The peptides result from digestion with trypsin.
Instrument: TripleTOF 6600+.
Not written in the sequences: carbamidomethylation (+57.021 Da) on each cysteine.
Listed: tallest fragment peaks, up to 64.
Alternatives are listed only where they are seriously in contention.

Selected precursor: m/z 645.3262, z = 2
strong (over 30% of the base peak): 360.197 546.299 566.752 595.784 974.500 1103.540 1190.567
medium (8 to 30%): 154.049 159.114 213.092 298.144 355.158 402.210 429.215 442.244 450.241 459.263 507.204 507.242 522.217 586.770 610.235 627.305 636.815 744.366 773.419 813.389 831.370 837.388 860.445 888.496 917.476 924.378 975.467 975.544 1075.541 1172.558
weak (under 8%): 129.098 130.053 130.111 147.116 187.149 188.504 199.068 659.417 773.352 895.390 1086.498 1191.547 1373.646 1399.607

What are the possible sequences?
1) VSEGGSNLSVGQR: confident, 99%

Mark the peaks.
159.114 a(2), 298.144 b(3)-H2O, 355.158 b(4)-H2O, 360.197 y(3), 442.244 y(4)-NH3, 450.241 y(9)-H2O++, 459.263 y(4), 546.299 y(5), 595.784 y(12)++, 636.815 precursor-NH3++, 744.366 b(8), 773.419 y(7), 813.389 b(9)-H2O, 831.370 b(9), 860.445 y(8), 917.476 y(9), 974.500 y(10), 1086.498 y(11)-NH3, 1103.540 y(11), 1172.558 y(12)-H2O, 1190.567 y(12)

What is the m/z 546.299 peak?
m/z 546.299 represents y(5), namely the last 5 residues (SVGQR), charge 1+.

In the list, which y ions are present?
y3, y4, y5, y7, y8, y9, y10, y11 and y12.

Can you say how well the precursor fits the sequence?
The m/z calculates to 645.3258, so the error is +0.5 ppm.